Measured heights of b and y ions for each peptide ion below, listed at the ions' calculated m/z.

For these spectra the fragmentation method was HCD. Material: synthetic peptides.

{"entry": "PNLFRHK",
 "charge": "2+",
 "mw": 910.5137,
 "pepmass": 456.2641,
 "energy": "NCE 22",
 "mass": [147.11, 212.10, 284.17, 325.19, 383.21, 407.74, 440.27, 587.34, 628.36, 700.43, 765.42, 814.47],
 "abundance": [81, 100, 15, 41, 19, 52, 15, 70, 15, 93, 67, 56],
 "ann": ["y1", "b2", "y2", "b3", "b6++", "y6++", "y3", "y4", "b5", "y5", "b6", "y6"]}

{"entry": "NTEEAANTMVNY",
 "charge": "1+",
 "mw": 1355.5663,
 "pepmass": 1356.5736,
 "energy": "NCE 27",
 "mass": [216.10, 296.12, 345.14, 395.19, 474.18, 526.23, 545.22, 616.26, 627.28, 730.30, 741.32, 812.36, 831.35, 962.39, 1012.44, 1061.46, 1141.48, 1175.50],
 "abundance": [37, 11, 12, 13, 38, 4, 58, 72, 5, 29, 12, 35, 100, 36, 19, 24, 10, 80],
 "ann": ["b2", "y2", "b3", "y3", "b4", "y4", "b5", "b6", "y5", "b7", "y6", "y7", "b8", "b9", "y9", "b10", "y10", "b11"]}

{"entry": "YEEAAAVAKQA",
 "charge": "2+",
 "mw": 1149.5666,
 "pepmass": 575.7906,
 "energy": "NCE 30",
 "mass": [218.11, 293.11, 346.21, 417.25, 422.16, 493.19, 516.31, 564.23, 587.35, 635.27, 658.39, 729.43, 734.34, 805.37, 858.47, 987.51],
 "abundance": [20, 100, 29, 36, 34, 17, 22, 8, 26, 13, 31, 25, 9, 4, 51, 13],
 "ann": ["y2", "b2", "y3", "y4", "b3", "b4", "y5", "b5", "y6", "b6", "y7", "y8", "b7", "b8", "y9", "y10"]}

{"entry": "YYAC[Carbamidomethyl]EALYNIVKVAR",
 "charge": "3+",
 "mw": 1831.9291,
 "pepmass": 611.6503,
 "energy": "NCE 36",
 "mass": [175.12, 246.16, 327.13, 343.24, 345.22, 398.17, 400.26, 473.32, 481.79, 538.33, 572.39, 573.85, 638.37, 685.47, 718.39, 753.91, 758.28, 799.51, 835.44, 962.58, 1075.66, 1146.70, 1275.74],
 "abundance": [19, 15, 39, 1, 22, 6, 6, 36, 17, 13, 56, 12, 9, 29, 13, 10, 1, 70, 2, 100, 44, 38, 21],
 "ann": ["y1", "y2", "b2", "y6++", "y3", "b3", "y7++", "y4", "y8++", "y9++", "y5", "y10++", "y11++", "y6", "y12++", "y13++", "b6", "y7", "y14++", "y8", "y9", "y10", "y11"]}

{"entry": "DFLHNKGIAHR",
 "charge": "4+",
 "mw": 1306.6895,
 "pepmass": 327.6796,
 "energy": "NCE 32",
 "mass": [156.59, 175.12, 192.11, 248.65, 263.10, 277.16, 311.51, 312.18, 341.21, 349.21, 383.21, 398.23, 466.76, 496.30, 553.32, 681.42, 795.46],
 "abundance": [10, 68, 11, 4, 3, 7, 29, 39, 4, 5, 100, 12, 24, 19, 47, 17, 19],
 "ann": ["y2++", "y1", "y3++", "y4++", "b2", "y5++", "y8+++", "y2", "y6++", "y9+++", "y3", "y7++", "y8++", "y4", "y5", "y6", "y7"]}